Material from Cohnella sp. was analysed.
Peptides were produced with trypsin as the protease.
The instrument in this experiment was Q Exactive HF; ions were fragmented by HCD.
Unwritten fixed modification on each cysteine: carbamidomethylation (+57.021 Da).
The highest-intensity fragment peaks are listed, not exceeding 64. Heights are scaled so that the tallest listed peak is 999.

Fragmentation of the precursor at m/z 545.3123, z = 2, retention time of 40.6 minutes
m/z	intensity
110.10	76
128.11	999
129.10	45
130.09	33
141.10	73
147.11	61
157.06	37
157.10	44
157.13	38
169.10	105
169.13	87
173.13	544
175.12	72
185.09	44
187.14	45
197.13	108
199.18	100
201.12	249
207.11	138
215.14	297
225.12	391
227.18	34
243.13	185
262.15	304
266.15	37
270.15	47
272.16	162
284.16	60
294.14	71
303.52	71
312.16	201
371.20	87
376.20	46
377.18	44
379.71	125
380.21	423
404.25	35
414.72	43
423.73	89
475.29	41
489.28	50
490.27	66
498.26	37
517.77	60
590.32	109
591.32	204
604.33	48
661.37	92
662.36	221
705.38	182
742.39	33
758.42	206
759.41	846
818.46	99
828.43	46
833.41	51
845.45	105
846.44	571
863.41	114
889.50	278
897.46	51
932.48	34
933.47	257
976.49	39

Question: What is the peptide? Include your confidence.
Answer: SIALTEAGVTK
Chance of being right: 99%

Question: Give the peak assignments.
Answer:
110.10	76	none
128.11	999	none
129.10	45	none
130.09	33	y1-NH3+
141.10	73	none
147.11	61	y1+
157.06	37	none
157.10	44	none
157.13	38	none
169.10	105	none
169.13	87	none
173.13	544	a2+
175.12	72	none
185.09	44	none
187.14	45	none
197.13	108	none
199.18	100	none
201.12	249	b2+
207.11	138	none
215.14	297	none
225.12	391	none
227.18	34	none
243.13	185	none
262.15	304	none
266.15	37	none
270.15	47	none
272.16	162	b3+
284.16	60	none
294.14	71	none
303.52	71	none
312.16	201	none
371.20	87	none
376.20	46	none
377.18	44	none
379.71	125	none
380.21	423	none
404.25	35	y4+
414.72	43	none
423.73	89	none
475.29	41	y5+
489.28	50	none
490.27	66	none
498.26	37	none
517.77	60	none
590.32	109	none
591.32	204	none
604.33	48	y6+
661.37	92	none
662.36	221	none
705.38	182	y7+
742.39	33	none
758.42	206	none
759.41	846	none
818.46	99	y8+
828.43	46	none
833.41	51	none
845.45	105	none
846.44	571	none
863.41	114	none
889.50	278	y9+
897.46	51	none
932.48	34	none
933.47	257	none
976.49	39	none

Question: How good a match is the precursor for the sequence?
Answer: The deviation from the calculated m/z of 545.3111 is +2.1 ppm.

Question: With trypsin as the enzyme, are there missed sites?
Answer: None.

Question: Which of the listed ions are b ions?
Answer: b2 and b3.

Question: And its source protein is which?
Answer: Protein translocase subunit SecA (secA, A0ABT6TU30, Cohnella hashimotonis), residues 260 to 270.